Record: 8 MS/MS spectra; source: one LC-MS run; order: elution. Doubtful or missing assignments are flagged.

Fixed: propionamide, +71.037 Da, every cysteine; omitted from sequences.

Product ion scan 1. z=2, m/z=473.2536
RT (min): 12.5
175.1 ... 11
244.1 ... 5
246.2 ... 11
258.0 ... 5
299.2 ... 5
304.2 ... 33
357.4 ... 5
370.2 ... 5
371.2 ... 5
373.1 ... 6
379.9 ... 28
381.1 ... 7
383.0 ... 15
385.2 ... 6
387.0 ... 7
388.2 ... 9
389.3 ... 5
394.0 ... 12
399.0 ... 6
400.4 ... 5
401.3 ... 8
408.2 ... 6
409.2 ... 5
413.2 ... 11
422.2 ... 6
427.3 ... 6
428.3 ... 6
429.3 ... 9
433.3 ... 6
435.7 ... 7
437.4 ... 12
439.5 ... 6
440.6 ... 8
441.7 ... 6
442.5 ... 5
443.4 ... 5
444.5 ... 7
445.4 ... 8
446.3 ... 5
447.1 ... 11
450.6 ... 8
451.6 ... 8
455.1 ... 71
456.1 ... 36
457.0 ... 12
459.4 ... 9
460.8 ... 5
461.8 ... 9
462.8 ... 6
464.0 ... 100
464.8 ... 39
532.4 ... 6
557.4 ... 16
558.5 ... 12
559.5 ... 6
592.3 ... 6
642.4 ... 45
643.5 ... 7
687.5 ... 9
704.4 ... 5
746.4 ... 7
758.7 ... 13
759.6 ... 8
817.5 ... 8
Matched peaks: no ion series assigned
Likeliest peptide: none found

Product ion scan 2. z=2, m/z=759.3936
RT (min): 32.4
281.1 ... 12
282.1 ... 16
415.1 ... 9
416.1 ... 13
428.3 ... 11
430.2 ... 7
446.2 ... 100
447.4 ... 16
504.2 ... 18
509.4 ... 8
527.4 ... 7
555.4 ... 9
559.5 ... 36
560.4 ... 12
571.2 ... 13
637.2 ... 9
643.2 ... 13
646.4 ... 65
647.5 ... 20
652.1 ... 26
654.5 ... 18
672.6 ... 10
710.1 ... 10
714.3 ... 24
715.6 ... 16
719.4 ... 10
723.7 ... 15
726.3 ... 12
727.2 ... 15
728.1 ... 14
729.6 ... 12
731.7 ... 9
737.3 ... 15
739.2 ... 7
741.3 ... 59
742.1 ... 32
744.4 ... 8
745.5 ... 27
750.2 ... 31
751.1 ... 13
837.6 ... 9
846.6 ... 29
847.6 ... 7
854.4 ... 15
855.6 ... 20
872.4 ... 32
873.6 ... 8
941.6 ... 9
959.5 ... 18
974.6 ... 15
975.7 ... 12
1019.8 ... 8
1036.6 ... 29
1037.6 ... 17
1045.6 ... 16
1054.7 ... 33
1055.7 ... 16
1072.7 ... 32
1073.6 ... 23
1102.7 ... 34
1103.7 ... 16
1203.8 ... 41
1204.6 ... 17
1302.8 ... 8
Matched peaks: no ion series assigned
Likeliest peptide: unknown

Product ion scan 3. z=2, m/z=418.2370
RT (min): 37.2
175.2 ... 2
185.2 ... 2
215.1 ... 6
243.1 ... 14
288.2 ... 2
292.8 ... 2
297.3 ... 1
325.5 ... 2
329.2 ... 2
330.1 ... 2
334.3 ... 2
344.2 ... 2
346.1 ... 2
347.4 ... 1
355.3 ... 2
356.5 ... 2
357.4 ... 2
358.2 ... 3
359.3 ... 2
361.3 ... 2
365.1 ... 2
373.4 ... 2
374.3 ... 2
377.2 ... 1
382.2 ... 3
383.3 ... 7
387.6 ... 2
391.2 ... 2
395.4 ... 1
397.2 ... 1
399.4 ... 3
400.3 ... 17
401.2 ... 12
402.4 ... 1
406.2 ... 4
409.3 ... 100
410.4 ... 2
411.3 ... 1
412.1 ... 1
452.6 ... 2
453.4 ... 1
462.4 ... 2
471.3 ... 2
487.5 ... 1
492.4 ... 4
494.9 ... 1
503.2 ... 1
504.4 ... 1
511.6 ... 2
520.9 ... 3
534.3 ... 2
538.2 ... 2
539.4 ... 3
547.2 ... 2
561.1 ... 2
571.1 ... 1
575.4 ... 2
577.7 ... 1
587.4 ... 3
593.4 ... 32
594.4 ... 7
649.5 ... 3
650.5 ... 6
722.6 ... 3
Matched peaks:
y2 +LR	288.2
y4 +GF	492.4
y5 +T	593.4
b2 +LE	243.1
b3 +T	344.2
y5-H2O	575.4
b4-H2O	383.3
a2	215.1
prec-H2O 2+	409.3
y5 isotope	594.4
Likeliest peptide: LETGFLR
Reliability: fair, 70%
Next best: another sequence or form (speculative, 30%)

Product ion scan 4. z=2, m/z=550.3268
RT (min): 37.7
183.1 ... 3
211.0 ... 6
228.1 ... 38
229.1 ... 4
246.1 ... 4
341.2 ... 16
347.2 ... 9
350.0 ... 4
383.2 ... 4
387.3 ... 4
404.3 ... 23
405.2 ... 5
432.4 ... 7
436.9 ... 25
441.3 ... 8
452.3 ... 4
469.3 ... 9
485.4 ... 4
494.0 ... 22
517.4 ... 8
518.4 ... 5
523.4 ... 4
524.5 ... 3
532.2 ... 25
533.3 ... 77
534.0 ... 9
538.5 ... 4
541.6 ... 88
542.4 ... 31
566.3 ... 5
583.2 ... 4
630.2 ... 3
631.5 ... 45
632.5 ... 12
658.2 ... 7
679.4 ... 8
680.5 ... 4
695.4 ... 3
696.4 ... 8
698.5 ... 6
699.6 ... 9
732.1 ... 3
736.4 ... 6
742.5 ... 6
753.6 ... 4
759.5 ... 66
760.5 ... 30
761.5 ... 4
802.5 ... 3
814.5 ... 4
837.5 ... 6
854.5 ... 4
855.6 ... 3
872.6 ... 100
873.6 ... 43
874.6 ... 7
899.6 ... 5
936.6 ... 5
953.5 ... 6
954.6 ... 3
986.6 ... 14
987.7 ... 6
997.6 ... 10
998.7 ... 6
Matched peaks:
y5	631.5
y6 +K	759.5
y7 +I	872.6
y7 2+	436.9
b2 +NL	228.1
b3 +I	341.2
b4 +K	469.3
y6-NH3	742.5
y7-H2O	854.5
b4-NH3	452.3
b6-H2O	679.4
prec-H2O 2+	541.6
y5 isotope	632.5
y6 isotope	760.5
y7 isotope	873.6
Likeliest peptide: NLIKIDEVR
Reliability: fair, 70%
Next best: another sequence or form (speculative, 30%)

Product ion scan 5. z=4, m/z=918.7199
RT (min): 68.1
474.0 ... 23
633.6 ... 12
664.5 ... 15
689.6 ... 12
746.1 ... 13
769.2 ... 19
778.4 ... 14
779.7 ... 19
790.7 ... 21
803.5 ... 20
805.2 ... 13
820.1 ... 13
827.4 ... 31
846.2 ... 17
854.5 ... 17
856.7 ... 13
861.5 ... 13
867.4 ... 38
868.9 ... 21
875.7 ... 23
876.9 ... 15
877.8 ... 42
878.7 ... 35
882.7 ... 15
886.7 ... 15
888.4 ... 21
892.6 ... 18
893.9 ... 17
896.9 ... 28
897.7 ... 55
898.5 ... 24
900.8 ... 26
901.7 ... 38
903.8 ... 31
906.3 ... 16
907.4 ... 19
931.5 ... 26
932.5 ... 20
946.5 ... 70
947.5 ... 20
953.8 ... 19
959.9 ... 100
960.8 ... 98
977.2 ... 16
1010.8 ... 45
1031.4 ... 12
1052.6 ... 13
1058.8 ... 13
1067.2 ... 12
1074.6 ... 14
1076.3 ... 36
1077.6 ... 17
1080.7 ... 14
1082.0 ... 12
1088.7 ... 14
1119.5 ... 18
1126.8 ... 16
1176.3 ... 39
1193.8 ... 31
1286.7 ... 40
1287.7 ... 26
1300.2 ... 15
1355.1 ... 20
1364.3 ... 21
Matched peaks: no ion series assigned
Likeliest peptide: no confident match

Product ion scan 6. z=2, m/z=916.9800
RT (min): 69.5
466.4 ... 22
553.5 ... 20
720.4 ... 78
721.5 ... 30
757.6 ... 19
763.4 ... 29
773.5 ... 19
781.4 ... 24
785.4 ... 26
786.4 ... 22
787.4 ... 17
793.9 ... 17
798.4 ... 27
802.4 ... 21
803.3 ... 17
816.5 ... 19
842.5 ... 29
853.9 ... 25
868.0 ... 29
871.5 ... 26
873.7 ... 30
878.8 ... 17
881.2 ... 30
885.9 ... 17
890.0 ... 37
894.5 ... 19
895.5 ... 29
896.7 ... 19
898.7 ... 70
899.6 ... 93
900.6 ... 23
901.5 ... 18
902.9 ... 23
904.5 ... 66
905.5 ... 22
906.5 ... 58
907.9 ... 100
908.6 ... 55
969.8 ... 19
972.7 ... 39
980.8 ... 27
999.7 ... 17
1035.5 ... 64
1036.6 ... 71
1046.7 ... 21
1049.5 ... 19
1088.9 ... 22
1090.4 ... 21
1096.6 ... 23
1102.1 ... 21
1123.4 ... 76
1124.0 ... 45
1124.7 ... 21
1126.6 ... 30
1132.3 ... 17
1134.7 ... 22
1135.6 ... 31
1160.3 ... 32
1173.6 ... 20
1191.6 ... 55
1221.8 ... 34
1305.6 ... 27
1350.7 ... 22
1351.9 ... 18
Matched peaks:
y6	720.4
y7 +W	906.5
y8 +E	1035.5
y9 +V	1134.7
y10 +S	1221.8
y11 +E	1350.7
b7	798.4
b4-NH3	466.4
b7-NH3	781.4
b9-NH3	1096.6
b11-H2O	1305.6
prec-H2O 2+	907.9
y6 isotope	721.5
y11 isotope	1351.9
Likeliest peptide: QQLIESVEWPLTYAR
Reliability: good, 90%
Next best: none

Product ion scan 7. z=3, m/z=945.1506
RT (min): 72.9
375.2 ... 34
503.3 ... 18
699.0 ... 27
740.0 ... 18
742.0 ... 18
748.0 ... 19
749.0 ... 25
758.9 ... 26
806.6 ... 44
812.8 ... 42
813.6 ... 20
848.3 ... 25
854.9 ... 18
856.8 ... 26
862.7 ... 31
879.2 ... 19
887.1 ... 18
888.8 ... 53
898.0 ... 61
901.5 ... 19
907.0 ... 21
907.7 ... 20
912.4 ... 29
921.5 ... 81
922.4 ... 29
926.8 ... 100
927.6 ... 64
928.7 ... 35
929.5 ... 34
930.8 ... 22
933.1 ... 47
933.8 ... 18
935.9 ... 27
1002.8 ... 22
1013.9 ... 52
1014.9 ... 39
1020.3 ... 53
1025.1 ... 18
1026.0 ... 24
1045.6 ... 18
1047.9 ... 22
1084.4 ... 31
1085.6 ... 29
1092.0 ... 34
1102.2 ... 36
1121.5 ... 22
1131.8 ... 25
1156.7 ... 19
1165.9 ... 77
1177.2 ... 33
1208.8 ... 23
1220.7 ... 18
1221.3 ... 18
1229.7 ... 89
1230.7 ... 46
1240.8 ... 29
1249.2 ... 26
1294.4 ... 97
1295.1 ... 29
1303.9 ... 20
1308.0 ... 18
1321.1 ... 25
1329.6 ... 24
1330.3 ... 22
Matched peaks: no ion series assigned
Likeliest peptide: not identified

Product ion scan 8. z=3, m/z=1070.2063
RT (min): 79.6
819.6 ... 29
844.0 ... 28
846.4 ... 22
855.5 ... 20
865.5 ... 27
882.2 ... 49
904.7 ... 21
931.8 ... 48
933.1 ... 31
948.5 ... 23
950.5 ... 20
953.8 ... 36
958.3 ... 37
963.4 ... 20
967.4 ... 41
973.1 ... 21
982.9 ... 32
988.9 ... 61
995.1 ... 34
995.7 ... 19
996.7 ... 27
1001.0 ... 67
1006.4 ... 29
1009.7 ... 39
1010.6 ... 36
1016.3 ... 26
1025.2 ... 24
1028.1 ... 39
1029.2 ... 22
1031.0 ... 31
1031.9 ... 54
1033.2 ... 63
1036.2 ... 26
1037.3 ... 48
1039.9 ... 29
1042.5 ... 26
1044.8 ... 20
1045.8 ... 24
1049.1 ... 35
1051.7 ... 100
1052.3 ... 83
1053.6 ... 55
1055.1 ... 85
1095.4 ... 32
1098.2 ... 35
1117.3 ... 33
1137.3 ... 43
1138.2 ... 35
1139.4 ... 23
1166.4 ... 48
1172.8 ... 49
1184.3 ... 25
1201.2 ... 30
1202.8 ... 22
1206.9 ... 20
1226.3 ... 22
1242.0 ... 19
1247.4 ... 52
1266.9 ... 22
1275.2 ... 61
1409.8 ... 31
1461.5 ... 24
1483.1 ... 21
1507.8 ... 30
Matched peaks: no ion series assigned
Likeliest peptide: unknown

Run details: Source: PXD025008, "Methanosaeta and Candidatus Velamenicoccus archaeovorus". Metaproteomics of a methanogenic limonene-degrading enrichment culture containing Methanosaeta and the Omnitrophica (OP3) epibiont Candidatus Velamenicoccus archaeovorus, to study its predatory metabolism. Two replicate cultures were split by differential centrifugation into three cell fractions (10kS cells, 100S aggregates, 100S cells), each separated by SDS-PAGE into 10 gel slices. Recorded for this sample: run type: fraction series; organism: Methanosaeta and Candidatus Velamenicoccus archaeovorus (enrichment culture); material: cells; medium: methanogenic medium with limonene as carbon source; fraction: gel slice 01. Peptides were generated by digestion with trypsin. MS2 spectra: CID, acquired on LTQ Orbitrap Velos. The fragment scans are low resolution (about ±0.5 m/z).